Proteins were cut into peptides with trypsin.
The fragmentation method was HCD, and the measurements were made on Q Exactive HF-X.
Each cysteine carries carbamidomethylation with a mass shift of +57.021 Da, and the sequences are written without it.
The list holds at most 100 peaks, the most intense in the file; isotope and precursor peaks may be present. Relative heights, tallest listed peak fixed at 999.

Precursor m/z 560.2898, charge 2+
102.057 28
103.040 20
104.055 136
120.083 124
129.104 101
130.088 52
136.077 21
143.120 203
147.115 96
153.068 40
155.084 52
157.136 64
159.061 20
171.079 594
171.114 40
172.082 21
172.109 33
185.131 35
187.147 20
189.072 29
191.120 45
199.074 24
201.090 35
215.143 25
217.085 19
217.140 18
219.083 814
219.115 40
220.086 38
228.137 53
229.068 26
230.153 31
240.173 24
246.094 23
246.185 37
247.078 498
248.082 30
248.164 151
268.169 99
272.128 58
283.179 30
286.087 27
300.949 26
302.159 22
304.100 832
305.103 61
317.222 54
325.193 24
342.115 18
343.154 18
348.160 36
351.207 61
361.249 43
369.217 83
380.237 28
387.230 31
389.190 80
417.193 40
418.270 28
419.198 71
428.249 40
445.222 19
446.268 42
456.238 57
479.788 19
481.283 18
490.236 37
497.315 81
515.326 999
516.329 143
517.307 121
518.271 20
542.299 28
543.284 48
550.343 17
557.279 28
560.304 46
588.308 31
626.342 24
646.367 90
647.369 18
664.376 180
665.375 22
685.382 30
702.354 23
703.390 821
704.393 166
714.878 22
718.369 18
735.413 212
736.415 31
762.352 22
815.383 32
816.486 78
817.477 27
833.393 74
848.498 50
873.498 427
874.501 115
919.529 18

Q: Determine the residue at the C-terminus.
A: Lysine, symbol K.

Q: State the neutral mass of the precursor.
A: 1118.565 Da, from (m/z − 1.00728) × 2.

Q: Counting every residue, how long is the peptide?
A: 11 residues.

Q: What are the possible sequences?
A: DMGIGMPGLTK
Assignment confidence: near certain
Lower-ranked matches: -

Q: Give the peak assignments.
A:
104.06 → imm M
129.10 → y1-H2O
130.09 → y1-NH3
143.12 → internal GI-CO
147.12 → y1
155.08 → internal PG
171.11 → internal GI
187.15 → internal LT-CO
189.07 → internal MG
215.14 → internal LT
219.08 → a2
220.09 → a2 iso1
228.14 → internal GIG
229.07 → b2-H2O
230.15 → y2-H2O
247.08 → b2
248.08 → b2 iso1
248.16 → y2
268.17 → internal PGL
286.09 → b3-H2O
302.16 → internal MGI
304.10 → b3
305.10 → b3 iso1
361.25 → y3
369.22 → internal PGLT
418.27 → y4
428.25 → y9-H2O 2+
497.32 → y5-H2O
515.33 → y5
516.33 → y5 iso1
646.37 → y6
647.37 → y6 iso1
685.38 → y7-H2O
703.39 → y7
704.39 → y7 iso1
873.50 → y9
874.50 → y9 iso1
Likely co-fragmented peptide: MNKTASEALAFAEAVK [z=3] - b2 246.09, y2 246.19, y3 317.22, y4 446.27, y5 517.31, y6 664.38, y7 735.41, b7 762.35, b8 833.39, y8 848.50